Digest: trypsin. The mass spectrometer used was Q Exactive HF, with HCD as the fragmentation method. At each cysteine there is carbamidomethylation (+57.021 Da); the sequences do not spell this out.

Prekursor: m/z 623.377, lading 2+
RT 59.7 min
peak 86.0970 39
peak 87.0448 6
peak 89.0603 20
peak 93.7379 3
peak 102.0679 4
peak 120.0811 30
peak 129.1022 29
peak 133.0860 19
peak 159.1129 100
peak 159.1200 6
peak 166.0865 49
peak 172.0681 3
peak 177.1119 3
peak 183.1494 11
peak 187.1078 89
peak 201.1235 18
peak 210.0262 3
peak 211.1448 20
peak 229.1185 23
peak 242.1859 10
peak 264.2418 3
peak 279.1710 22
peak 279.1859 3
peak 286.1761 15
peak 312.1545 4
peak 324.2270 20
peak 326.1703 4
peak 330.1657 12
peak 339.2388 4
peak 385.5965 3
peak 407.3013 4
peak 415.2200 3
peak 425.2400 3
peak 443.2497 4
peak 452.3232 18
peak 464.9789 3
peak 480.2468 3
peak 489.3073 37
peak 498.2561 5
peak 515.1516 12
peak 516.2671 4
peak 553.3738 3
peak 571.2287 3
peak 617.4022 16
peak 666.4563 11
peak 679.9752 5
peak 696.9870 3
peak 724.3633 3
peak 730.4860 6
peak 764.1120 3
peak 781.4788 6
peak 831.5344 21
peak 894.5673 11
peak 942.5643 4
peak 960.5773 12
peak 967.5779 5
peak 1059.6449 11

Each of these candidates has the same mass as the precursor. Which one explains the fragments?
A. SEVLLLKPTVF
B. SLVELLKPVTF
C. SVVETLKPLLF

Candidate C: SVVETLKPLLF. Totals of matched b and y ions: 1 for A, 2 for B and 13 for C.

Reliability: high
Peak assignments: 166.0865 = y1; 279.1710 = y2; 489.3073 = y4; 617.4022 = y5; 730.4860 = y6; 831.5344 = y7; 960.5773 = y8; 1059.6449 = y9; 187.1078 = b2; 286.1761 = b3; 415.2200 = b4; 516.2671 = b5; 967.5779 = b9; 942.5643 = y8-H2O; 498.2561 = b5-H2O; 159.1129 = a2; 183.1494 = PL-CO internal; 201.1235 = VE-CO internal; 211.1448 = PL internal; 229.1185 = VE internal; 242.1859 = LK internal; 312.1545 = VET-H2O internal; 324.2270 = PLL internal; 330.1657 = VET internal; 339.2388 = LKP internal; 443.2497 = VETL internal; 452.3232 = LKPL internal; 86.0970 = immonium L/I; 120.0811 = immonium F